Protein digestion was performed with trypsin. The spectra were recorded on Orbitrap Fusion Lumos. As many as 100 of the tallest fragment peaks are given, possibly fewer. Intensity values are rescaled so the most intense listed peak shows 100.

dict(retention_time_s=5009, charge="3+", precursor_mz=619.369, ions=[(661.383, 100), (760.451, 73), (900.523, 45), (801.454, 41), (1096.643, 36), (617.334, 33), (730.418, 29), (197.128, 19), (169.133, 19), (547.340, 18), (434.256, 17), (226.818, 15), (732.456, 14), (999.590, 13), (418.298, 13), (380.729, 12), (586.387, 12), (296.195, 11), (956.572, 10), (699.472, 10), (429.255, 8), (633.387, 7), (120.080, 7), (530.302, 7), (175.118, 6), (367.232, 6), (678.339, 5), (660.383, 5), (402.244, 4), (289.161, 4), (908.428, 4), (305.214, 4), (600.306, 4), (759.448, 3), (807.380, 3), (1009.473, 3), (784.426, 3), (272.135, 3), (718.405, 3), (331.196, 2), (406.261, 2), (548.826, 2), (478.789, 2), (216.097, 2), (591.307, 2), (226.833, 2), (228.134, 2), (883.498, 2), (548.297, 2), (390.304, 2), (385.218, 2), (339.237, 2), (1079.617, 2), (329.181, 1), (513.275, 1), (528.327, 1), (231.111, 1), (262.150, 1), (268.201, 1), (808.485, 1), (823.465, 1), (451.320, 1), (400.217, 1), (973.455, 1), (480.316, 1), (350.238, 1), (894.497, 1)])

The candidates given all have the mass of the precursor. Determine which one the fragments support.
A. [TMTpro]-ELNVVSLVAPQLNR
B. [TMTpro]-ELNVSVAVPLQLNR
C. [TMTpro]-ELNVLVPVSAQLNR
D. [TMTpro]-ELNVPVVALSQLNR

[TMTpro]-ELNVPVVALSQLNR (D). b and y ions with a match: 10 for A, 10 for B, 10 for C and 16 for D.

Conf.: 99%
Labelled peaks: 169.133 (internal VP-CO); 175.118 (y1+); 197.128 (internal VP); 216.097 (internal SQ); 228.134 (internal LN); 272.135 (y2-NH3+); 289.161 (y2+); 296.195 (internal VPV); 305.214 (whole tag); 329.181 (internal LSQ); 367.232 (internal PVVA); 385.218 (y3-NH3+); 400.217 (internal ALSQ); 402.244 (y3+); 406.261 (a1+); 434.256 (b1+); 480.316 (internal PVVAL); 513.275 (y4-NH3+); 530.302 (y4+); 547.340 (b2+); 548.826 (y10++); 600.306 (y5-NH3+); 617.334 (y5+); 633.387 (a3+); 661.383 (b3+); 730.418 (y6+); 732.456 (a4+); 760.451 (b4+); 784.426 (y7-NH3+); 801.454 (y7+); 883.498 (y8-NH3+); 900.523 (y8+); 956.572 (b6+); 999.590 (y9+); 1079.617 (y10-NH3+); 1096.643 (y10+)
Apparently also in the isolation window: [TMTpro]-IPALFTTESSELSR/3 at m/z 619.01, with 262.150 (y2+); 586.387 (b3+); 591.307 (y5+); 678.339 (y6+); 699.472 (b4+); 807.380 (y7+); 908.428 (y8+); 1009.473 (y9+)